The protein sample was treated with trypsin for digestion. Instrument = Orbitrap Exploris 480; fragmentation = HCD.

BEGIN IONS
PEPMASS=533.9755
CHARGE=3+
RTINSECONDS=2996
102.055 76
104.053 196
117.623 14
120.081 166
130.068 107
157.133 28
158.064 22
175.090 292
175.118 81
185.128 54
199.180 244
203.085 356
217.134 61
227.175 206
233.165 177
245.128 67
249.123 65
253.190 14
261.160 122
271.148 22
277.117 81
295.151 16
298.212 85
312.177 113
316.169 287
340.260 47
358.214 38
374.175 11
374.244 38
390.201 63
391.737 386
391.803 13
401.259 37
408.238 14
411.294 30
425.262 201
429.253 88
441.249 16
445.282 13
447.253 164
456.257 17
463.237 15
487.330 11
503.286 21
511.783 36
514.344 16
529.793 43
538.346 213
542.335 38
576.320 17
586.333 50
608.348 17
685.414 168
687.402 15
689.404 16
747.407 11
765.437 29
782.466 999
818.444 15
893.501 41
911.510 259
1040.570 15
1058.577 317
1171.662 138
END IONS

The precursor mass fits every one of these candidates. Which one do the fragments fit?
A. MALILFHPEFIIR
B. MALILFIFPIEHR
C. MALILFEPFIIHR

Option C: MALILFEPFIIHR.

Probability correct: 0.99
Assigned peaks: 102.06 is immonium E, 104.05 is immonium M, 120.08 is immonium F, 157.13 is internal AL-CO, 175.09 is a2, 175.12 is y1, 185.13 is internal AL, 199.18 is internal LI-CO, 203.09 is b2, 217.13 is internal PF-CO, 227.18 is internal LI, 245.13 is internal PF, 249.12 is internal FE-CO, 261.16 is y4-NH3^2, 277.12 is internal FE, 295.15 is y2-NH3, 298.21 is internal ALI, 312.18 is y2, 316.17 is b3, 340.26 is internal LIL, 358.21 is internal PFI, 374.24 is internal ILF, 390.20 is internal LFE, 391.74 is y6^2, 401.26 is a4, 408.24 is y3-NH3, 411.29 is internal ALIL, 425.26 is y3, 429.25 is b4, 447.25 is y7-H2O^2, 456.26 is y7^2, 487.33 is internal LILF, 503.29 is internal ILFE, 514.34 is a5, 529.79 is y8^2, 538.35 is y4, 542.34 is b5, 586.33 is y9^2, 685.41 is y5, 689.40 is b6, 765.44 is y6-NH3, 782.47 is y6, 818.44 is b7, 893.50 is y7-H2O, 911.51 is y7, 1040.57 is y8-H2O, 1058.58 is y8, 1171.66 is y9